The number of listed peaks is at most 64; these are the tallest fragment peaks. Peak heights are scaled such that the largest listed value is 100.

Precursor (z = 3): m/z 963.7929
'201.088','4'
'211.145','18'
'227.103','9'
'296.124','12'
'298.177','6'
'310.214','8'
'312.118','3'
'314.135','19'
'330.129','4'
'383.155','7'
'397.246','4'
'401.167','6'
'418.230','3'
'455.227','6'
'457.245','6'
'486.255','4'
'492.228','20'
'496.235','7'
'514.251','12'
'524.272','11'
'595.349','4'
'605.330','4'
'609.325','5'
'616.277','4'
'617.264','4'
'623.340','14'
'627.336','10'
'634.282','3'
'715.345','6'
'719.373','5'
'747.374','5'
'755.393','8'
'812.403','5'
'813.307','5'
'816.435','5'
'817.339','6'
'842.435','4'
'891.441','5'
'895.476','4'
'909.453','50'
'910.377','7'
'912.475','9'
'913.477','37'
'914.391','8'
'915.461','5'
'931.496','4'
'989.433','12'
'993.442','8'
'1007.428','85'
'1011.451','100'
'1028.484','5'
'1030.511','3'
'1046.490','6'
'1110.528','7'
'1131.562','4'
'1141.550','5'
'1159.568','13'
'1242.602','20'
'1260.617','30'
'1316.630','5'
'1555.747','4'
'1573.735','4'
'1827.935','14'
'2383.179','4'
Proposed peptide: EAEALLQSM(+15.99)GLTPESPIVPPPMS(+79.97)PSSK
ID confidence: 0.95
Calculated monoisotopic mass: 2888.3589 Da; Error: -0.7 ppm; Bond coverage: 14 of 26; From protein: Isoform 2B of Cytoplasmic dynein 1 intermediate chain 2 (DYNC1I2, Q13409-2); Position in protein: 59-85; Protein's organism: Homo sapiens; Order not fixed by the main ion series: E1-A2, M9-G10, P13-S15, P16-V18, P20-S23, P24-K27
Peak identities:
'201.088','4' b2
'211.145','18' int(PI)
'227.103','9' int(PE)
'296.124','12' int(PES-H2O)
'298.177','6' int(SPI)
'310.214','8' int(PIV)
'312.118','3' b3-H2O
'314.135','19' int(PES)
'330.129','4' b3
'383.155','7' b4-H2O
'397.246','4' int(SPIV)
'401.167','6' b4
'418.230','3' y4
'455.227','6' y9-H3PO4 2+
'457.245','6' none
'486.255','4' a5
'492.228','20' none
'496.235','7' b5-H2O
'514.251','12' b5
'524.272','11' int(PESPI)
'595.349','4' none
'605.330','4' none
'609.325','5' b6-H2O
'616.277','4' none
'617.264','4' none
'623.340','14' int(PESPIV)
'627.336','10' b6
'634.282','3' none
'715.345','6' y7-H3PO4
'719.373','5' none
'747.374','5' none
'755.393','8' b7
'812.403','5' y8-H3PO4
'813.307','5' none
'816.435','5' none
'817.339','6' none
'842.435','4' b8
'891.441','5' none
'895.476','4' none
'909.453','50' y9-H3PO4
'910.377','7' y8
'912.475','9' none
'913.477','37' none
'914.391','8' none
'915.461','5' none
'931.496','4' none
'989.433','12' none
'993.442','8' none
'1007.428','85' y9
'1011.451','100' none
'1028.484','5' b10-H2O
'1030.511','3' none
'1046.490','6' b10
'1110.528','7' none
'1131.562','4' none
'1141.550','5' b11-H2O
'1159.568','13' b11
'1242.602','20' b12-H2O
'1260.617','30' b12
'1316.630','5' y12
'1555.747','4' b15-H2O
'1573.735','4' b15
'1827.935','14' none
'2383.179','4' none

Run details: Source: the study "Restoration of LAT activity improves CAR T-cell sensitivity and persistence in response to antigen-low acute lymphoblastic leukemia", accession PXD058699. organism=Homo sapiens. Peptides were produced with trypsin as the protease. What were the spectra measured on? Q Exactive HF-X. Charge deconvolution was applied to those fragments whose charge was readable.